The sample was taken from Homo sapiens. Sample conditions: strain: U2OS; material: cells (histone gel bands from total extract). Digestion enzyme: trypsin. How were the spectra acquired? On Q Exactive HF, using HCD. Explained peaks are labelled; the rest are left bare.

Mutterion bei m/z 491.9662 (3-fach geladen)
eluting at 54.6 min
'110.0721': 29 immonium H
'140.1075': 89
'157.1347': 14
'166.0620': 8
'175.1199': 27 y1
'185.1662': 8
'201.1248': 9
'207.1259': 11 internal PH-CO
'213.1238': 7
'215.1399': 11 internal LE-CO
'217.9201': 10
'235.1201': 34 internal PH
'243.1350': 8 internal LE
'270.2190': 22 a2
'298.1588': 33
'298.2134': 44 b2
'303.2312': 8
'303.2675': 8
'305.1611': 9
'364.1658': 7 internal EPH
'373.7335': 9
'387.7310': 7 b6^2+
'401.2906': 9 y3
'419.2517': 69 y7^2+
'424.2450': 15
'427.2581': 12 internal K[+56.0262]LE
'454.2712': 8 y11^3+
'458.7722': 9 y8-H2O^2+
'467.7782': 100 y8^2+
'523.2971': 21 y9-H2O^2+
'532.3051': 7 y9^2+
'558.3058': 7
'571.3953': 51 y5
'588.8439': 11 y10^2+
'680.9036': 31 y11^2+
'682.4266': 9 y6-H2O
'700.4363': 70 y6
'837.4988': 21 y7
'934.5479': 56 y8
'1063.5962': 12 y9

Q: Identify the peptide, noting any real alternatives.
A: LK[+56.0262]LEPHEGLLLR
P(correct): 90%
Next best: -